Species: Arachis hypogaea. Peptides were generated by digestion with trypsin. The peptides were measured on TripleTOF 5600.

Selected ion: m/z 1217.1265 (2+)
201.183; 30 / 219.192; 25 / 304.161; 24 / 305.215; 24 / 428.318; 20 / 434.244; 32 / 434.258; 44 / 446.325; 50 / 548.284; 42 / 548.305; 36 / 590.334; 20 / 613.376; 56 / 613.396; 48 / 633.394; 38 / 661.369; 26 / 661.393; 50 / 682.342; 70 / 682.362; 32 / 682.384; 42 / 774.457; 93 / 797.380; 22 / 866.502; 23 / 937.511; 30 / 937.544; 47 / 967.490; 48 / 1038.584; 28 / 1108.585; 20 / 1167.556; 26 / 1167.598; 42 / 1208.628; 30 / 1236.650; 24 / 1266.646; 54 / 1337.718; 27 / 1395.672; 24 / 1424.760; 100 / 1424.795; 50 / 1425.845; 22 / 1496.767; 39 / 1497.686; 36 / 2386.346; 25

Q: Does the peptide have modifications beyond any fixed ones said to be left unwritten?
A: Yes, this peptide has an iTRAQ 8-plex tag on the N-terminus and deamidation on N13.

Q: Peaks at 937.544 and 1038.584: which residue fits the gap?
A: The interval measures 101.040 and matches threonine (T), residue mass 101.048.

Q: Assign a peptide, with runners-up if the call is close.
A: [iTRAQ8plex]-ENLLYTEVAEGIN[Deamidated]SYGVTR [0.95]

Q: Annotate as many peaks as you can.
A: 682.342 y6; 797.380 y7; 967.490 y9; 1167.556 y11; 1266.646 y12; 1395.672 y13; 434.258 b1; 548.305 b2; 661.393 b3; 774.457 b4; 937.544 b5; 1038.584 b6; 1167.598 b7; 1337.718 b9; 633.394 a3; 1208.628 precursor-NH3++; 305.215 cleaved tag

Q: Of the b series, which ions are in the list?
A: b1, b2, b3, b4, b5, b6, b7 and b9.

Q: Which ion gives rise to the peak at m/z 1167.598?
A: That peak, m/z 1167.598, is b7: the first 7 residues (ENLLYTE), charge 1+.